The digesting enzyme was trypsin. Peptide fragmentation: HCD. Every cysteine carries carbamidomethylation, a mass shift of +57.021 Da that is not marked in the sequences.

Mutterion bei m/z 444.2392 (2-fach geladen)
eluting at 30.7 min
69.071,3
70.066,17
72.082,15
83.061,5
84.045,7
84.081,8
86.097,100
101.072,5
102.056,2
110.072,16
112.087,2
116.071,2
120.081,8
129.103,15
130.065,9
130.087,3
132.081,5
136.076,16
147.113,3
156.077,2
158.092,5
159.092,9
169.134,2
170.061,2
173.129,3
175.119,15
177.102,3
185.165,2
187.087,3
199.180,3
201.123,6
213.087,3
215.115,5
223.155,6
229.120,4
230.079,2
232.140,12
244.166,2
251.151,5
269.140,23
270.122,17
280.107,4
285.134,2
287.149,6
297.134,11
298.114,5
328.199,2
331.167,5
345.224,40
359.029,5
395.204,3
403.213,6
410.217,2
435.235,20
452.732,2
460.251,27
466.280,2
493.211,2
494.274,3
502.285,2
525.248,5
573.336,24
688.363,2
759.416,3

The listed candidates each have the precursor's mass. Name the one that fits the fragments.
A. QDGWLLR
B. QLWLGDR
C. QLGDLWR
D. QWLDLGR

The answer is D, QWLDLGR. Compare the matched b and y ions: 2 for A, 3 for B, 2 for C and 6 for D.

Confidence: 0.99
Explained peaks: y1 +R (175.119); y2 +G (232.140); y3 +L (345.224); y4 +D (460.251); y5 +L (573.336); y6 +W (759.416); y1-NH3 (158.092); y2-NH3 (215.115); y3-NH3 (328.199); b2-H2O (297.134); b3-H2O (410.217); b4-H2O (525.248); a1 (101.072); a2 (287.149); precursor-H2O 2+ (435.235); int(LD-CO) (201.123); int(LD) (229.120); Q-NH3 immonium (84.045); L/I immonium (86.097); R-NH3 immonium (112.087); W immonium (159.092)